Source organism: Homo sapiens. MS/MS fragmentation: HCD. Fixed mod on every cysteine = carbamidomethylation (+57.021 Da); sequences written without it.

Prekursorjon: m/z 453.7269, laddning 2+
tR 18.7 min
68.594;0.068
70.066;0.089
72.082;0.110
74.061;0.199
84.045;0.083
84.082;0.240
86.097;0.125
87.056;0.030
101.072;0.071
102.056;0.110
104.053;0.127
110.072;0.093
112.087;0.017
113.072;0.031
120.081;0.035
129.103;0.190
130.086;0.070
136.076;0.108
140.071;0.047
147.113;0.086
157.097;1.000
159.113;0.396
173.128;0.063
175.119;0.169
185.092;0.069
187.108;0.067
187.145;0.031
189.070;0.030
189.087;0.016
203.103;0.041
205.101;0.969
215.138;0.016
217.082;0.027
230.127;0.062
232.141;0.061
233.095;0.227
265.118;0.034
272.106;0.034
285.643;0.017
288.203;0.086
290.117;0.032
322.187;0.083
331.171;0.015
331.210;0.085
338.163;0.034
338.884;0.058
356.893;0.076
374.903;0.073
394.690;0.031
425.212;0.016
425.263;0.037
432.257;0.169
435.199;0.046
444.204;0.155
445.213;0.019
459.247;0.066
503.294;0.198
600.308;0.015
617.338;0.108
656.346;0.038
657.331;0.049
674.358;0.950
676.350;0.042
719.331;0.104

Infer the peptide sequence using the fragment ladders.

The precursor m/z of 453.7269 at charge 2+ translates to a neutral mass of 905.439 Da.

y series from the C-terminal end, starting value H2O + H+ (19.018):
y1 175.119: +156.101 = R
y2 232.141: +57.022 = G
y3 331.210: +99.069 = V
y4 432.257: +101.047 = T
y5 503.294: +71.037 = A
y6 617.338: +114.044 = N
y7 674.358: +57.020 = G
What is left from the last y ion to MH+: 232.09 = a gap that may be M + T (this step gives no order)

b series, N-terminal residue first, counted from a proton (1.007):
b2 233.095: +232.088 = a gap that may be M + T (this step gives no order)
b3 290.117: +57.022 = G

So far the sequence reads <232.088>GNATVGR, with masses in place of the unread parts.

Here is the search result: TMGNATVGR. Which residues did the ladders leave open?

The gap of 232.088 is TM, calculated 232.088.
Peptide mass: 905.439 Da (calculated).

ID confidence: secure, 99%
Fragment matches: 72.082 is Imm-V, 74.061 is a1, 87.056 is Imm-N, 104.053 is Imm-M, 112.087 is Imm-R-17, 129.103 is int VG-28, 157.097 is int VG, 175.119 is y1, 189.070 is int MG, 205.101 is a2, 232.141 is y2, 233.095 is b2, 272.106 is b3-18, 290.117 is b3, 331.210 is y3, 394.690 is y8-17^2, 432.257 is y4, 445.213 is precursor-17^2, 503.294 is y5, 600.308 is y6-17, 617.338 is y6, 656.346 is y7-18, 657.331 is y7-17, 674.358 is y7